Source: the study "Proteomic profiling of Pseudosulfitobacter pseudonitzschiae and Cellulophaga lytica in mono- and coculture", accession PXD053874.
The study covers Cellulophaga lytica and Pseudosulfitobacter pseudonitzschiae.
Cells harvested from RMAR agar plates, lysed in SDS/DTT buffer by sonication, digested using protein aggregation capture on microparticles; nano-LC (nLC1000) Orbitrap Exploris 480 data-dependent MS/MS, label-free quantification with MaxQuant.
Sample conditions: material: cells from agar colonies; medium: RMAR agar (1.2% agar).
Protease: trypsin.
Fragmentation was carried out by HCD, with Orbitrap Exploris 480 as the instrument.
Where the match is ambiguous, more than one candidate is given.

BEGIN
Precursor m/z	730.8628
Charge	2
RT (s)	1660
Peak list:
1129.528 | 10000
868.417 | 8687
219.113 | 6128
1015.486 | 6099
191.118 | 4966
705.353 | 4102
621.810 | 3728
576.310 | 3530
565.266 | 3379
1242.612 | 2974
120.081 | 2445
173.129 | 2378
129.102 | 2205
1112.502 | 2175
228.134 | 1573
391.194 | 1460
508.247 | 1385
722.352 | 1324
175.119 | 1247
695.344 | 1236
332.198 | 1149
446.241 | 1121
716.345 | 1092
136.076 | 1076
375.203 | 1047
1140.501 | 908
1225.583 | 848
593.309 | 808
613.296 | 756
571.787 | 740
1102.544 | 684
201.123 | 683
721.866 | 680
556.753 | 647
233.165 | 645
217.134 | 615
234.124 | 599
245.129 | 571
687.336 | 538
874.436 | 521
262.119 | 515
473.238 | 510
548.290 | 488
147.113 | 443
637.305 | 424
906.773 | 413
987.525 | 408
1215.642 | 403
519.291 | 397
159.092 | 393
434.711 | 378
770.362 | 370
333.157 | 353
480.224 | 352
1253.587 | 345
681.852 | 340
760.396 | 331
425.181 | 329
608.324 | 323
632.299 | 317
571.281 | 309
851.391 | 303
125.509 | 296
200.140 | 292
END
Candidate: AFINFYEGKSER (confidence 99%)
PTMs: none
Monoisotopic mass: 1459.7096 Da
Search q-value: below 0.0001
Taxon: Cellulophaga lytica
Fragment matches:
y1	175.119
y3	391.194
y4	519.291
y5	576.310
y6	705.353
y7	868.417
y7^2	434.711
y8	1015.486
y8^2	508.247
y9	1129.528
y9^2	565.266
y10	1242.612
y10^2	621.810
y11^2	695.344
b2	219.113
b3	332.198
b4	446.241
b5	593.309
y6-18	687.336
y7-17	851.391
y9-17	1112.502
y9-17^2	556.753
y10-17	1225.583
y10-17^2	613.296
a2	191.118
precursor-17^2	722.352
int(IN-28)	200.140
int(IN)	228.134
int(NF-28)	234.124
int(NF)	262.119
int(FIN)	375.203
int(NFY)	425.181
imm(F)	120.081
imm(Y)	136.076